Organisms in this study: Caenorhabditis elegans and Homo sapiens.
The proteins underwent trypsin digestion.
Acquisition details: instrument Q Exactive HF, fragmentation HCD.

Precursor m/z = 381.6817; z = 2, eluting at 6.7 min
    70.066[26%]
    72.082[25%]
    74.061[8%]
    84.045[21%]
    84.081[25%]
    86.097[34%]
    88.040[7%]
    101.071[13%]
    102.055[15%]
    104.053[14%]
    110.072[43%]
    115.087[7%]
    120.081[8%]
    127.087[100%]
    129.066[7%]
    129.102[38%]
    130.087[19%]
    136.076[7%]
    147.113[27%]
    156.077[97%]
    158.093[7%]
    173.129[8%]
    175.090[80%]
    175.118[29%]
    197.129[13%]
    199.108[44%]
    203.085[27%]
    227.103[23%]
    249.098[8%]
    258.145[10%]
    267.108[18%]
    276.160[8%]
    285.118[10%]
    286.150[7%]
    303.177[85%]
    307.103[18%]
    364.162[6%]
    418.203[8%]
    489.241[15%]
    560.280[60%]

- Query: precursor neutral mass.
  761.349 Da; that is (m/z − 1.00728) times 2.

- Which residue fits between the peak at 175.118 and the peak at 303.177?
  The residue matching the gap of 128.059 is glutamine (Q), residue mass 128.059.

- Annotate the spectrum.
  y2 303.177
a2 175.090
y5 560.280
y1 175.118
b2 203.085
imm(Q-NH3) 84.045
y4 489.241
imm(M) 104.053
imm(Q) 101.071
y3 418.203
y2-NH3 286.150
y1-NH3 158.093
imm(D) 88.040

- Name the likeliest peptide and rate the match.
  {"AMAADQR": "99%"}

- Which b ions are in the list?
  b2.

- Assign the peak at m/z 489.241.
  That peak, m/z 489.241, is y4: the last 4 residues (ADQR), charge 1+.